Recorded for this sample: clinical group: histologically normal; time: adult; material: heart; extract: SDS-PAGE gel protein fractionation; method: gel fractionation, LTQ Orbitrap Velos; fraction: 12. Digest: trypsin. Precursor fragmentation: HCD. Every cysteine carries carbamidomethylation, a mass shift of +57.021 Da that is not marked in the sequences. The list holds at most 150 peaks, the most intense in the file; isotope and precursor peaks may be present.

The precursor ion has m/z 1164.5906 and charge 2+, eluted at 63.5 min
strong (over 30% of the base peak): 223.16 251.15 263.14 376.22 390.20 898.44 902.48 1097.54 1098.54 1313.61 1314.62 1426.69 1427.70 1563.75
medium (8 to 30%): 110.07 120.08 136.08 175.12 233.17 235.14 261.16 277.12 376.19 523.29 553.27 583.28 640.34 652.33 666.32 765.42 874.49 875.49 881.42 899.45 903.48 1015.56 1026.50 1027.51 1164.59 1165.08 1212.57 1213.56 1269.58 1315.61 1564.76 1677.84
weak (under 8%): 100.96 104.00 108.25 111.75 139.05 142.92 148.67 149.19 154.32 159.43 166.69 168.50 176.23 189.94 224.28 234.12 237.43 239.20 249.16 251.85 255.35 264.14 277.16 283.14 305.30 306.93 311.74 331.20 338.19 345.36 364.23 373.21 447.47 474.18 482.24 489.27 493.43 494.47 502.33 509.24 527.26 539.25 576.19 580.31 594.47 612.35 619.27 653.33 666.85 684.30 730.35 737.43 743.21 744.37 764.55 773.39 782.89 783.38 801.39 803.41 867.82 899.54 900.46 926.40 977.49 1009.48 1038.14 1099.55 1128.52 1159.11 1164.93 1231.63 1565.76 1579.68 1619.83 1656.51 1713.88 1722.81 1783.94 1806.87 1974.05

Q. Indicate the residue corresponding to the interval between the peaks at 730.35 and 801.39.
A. The two peaks differ by 71.04; this matches alanine (A), residue mass 71.04.

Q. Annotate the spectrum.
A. y1+ 175.12, y2+ 338.19, y4+ 482.24, y5+ 583.28, y6+ 730.35, y7+ 801.39, y8+ 898.44, y9+ 1026.50, y10+ 1097.54, y11+ 1212.57, y12+ 1313.61, y13+ 1426.69, y14+ 1563.75, b2+ 263.14, b3+ 376.22, b4+ 523.29, b5+ 652.33, b6+ 765.42, b7+ 902.48, b8+ 1015.56, b10+ 1231.63, y8-NH3+ 881.42, y9-NH3+ 1009.48, a2+ 235.14, a6+ 737.43, a7+ 874.49, precursor++ 1164.59, internal LH-CO 223.16, internal LF-CO 233.17, internal YL-CO 249.16, internal LH 251.15, internal LF 261.16, internal FE 277.12, internal YL 277.16, internal LHI 364.23, internal LFE 390.20, internal FELH 527.26, internal YLFE 553.27, Imm-H 110.07, Imm-F 120.08, Imm-Y 136.08, b2+ isotope 264.14, a7+ isotope 875.49, y8+ isotope 899.45, y8+ 2nd isotope 900.46, b7+ isotope 903.48, y9+ isotope 1027.51, y10+ isotope 1098.54, y10+ 2nd isotope 1099.55, y11+ isotope 1213.56, y12+ isotope 1314.62, y12+ 2nd isotope 1315.61, y13+ isotope 1427.70, y14+ isotope 1564.76, y14+ 2nd isotope 1565.76

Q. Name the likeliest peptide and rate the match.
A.
1. VYLFELHITDAQPAFTGSYR (confidence 99%)

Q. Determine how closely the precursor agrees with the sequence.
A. Calculation gives m/z 1164.5866, hence an error of +3.4 ppm.

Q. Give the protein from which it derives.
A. Myosin-binding protein C, cardiac-type (MYBPC3, Q14896), residues 219 to 238.

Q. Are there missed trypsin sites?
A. Zero.

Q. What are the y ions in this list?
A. y1, y2, y4, y5, y6, y7, y8, y9, y10, y11, y12, y13 and y14.